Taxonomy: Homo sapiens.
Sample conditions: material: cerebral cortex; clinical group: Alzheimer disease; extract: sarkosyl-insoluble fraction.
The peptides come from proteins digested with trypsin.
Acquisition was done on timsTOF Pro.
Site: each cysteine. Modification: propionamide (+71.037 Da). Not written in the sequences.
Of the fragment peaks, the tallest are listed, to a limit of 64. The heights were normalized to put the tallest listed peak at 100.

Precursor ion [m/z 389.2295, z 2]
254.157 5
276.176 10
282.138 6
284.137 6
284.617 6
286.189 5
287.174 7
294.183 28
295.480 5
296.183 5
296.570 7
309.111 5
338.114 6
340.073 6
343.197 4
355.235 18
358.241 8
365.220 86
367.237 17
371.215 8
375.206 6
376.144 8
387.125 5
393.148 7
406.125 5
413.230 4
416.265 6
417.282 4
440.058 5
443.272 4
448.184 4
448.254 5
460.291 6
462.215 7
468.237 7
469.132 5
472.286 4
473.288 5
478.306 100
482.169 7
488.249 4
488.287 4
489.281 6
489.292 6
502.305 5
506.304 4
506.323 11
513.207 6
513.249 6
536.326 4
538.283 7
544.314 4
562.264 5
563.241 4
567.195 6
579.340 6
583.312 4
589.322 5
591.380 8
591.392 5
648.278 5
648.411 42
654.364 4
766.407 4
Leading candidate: EGLLAFK, probability 0.99
Modifications: none
Molecular formula: C37H60N8O10
Backbone bonds with an ion: 5 of 6
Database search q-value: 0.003
From protein: Methylglutaconyl-CoA hydratase, mitochondrial (AUH, Q13825)
Organism: Homo sapiens
Specificity: one end was not made by the enzyme
Peak labels: 478.306 y4 | 365.220 y3 | 648.411 y6 | 294.183 y2 | 355.235 internal GLLA | 460.291 y4-H2O | 591.392 y5